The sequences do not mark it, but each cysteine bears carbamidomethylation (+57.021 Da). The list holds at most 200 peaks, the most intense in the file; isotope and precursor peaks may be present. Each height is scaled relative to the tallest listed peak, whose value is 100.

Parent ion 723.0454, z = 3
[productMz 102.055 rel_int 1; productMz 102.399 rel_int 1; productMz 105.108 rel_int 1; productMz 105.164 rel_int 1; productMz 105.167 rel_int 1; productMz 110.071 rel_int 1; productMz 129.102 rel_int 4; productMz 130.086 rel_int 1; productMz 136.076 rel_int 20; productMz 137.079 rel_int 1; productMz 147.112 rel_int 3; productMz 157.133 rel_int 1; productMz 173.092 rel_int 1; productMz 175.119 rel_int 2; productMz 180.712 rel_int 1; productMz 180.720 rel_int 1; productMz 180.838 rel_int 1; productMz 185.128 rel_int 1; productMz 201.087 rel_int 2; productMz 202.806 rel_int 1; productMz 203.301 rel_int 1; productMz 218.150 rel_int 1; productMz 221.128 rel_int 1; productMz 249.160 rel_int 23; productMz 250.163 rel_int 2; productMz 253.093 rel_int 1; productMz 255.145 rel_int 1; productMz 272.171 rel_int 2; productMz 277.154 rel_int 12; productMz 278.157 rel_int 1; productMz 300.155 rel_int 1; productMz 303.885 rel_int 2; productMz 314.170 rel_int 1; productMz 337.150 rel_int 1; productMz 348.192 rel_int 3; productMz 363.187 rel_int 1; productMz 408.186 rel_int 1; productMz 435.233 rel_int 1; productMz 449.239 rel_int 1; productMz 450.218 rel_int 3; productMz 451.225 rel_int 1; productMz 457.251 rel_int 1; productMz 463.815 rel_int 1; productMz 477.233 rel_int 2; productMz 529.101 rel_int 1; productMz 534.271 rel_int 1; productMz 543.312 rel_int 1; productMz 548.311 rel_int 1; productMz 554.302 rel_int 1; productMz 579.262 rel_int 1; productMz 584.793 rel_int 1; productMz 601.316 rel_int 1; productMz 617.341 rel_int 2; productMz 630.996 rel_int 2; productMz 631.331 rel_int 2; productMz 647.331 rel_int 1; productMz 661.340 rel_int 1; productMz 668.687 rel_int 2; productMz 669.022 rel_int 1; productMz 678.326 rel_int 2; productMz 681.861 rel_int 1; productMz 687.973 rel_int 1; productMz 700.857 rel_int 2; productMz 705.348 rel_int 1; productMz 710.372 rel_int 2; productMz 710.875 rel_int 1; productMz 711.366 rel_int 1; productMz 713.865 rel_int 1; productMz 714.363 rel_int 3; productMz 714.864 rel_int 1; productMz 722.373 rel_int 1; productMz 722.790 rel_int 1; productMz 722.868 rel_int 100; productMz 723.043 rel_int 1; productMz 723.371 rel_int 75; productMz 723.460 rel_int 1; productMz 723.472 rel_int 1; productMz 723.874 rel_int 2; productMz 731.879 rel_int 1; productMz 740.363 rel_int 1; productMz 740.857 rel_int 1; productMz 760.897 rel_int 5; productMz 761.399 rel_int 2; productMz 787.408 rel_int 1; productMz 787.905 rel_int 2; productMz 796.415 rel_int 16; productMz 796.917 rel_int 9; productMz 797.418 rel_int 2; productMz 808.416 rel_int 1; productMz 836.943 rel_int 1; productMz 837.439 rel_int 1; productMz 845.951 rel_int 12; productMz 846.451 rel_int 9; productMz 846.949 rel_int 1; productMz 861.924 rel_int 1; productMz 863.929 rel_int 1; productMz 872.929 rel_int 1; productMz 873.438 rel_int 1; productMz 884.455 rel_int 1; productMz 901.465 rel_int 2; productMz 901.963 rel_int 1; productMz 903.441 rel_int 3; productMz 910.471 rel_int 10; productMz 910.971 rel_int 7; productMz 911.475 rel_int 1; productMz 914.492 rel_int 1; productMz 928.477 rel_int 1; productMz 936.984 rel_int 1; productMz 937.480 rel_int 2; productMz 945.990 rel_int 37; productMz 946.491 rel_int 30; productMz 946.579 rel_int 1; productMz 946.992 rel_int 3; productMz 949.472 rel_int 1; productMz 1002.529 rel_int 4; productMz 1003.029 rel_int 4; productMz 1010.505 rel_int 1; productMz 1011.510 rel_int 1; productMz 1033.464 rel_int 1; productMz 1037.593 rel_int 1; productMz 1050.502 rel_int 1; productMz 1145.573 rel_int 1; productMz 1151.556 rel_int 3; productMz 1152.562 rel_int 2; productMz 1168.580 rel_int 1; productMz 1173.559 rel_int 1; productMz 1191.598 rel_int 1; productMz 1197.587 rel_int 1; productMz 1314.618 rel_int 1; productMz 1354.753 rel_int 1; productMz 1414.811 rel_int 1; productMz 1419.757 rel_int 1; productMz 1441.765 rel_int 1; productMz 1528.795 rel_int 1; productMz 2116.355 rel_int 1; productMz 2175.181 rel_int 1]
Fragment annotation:
ion	m/z
y1+	147.112
y3+	363.187
y4+	450.218
y5+	579.262
y6+	678.326
y9+	949.472
y11++	617.341
y12++	681.861
y13++	710.372
y14++	760.897
y15++	796.415
y16++	845.951
y17++	910.471
y18++	945.990
y18+++	630.996
y19++	1002.529
y19+++	668.687
b2+	277.154
b3+	348.192
b4+	477.233
b6+	647.331
y1-H2O+	129.102
y1-NH3+	130.086
y3-H2O++	173.092
y15-NH3++	787.905
y16-H2O++	836.943
y16-NH3++	837.439
y17-H2O++	901.465
y18-H2O++	936.984
b11-NH3++	601.316
b18-H2O++	937.480
a2+	249.160
a4+	449.239
parent+++	723.043
internal LA-CO	157.133
internal LA	185.128
internal AE	201.087
internal AEV	300.155
internal LAE	314.170
E immonium	102.055
Y immonium	136.076
Y immonium isotope	137.079
a2+ isotope	250.163
b2+ isotope	278.157
y4+ isotope	451.225
y18+++ isotope	631.331
y19+++ isotope	669.022
y13++ isotope	710.875
y14++ isotope	761.399
y15++ isotope	796.917
y15++ 2nd isotope	797.418
y16++ isotope	846.451
y16++ 2nd isotope	846.949
y17-H2O++ isotope	901.963
y17++ isotope	910.971
y17++ 2nd isotope	911.475
y18++ isotope	946.491
y18++ 2nd isotope	946.992
y19++ isotope	1003.029
Suggested sequence: YLAEVATGEKRATVVESSEK (confident)
Formula: C93H155N25O34
Mass error: -1.1 ppm
Bonds covered: 15 of 19
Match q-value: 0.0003
From protein: 14-3-3 protein gamma (YWHAG, P61981)
Residues whose order the peaks leave open: K10-R11, A12-V14, S18-E19
Probable second peptide in the scan: IYTFNQSRYPR/2 at m/z 722.87, with y1+ 175.119, y2+ 272.171, y3+ 435.233, b8+ 1010.505, y9+ 1168.580, b9+ 1173.559

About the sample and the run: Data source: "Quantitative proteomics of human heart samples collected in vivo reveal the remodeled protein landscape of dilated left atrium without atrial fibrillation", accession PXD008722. The specimen is from Homo sapiens. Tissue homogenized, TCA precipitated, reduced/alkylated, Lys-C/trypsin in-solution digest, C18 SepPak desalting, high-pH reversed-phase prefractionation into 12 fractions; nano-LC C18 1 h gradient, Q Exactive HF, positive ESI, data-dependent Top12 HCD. Sample details: material: right atrium biopsy; clinical group: mitral valve regurgitation; fraction: 6. Proteolysis was carried out with trypsin. Fragmentation = HCD.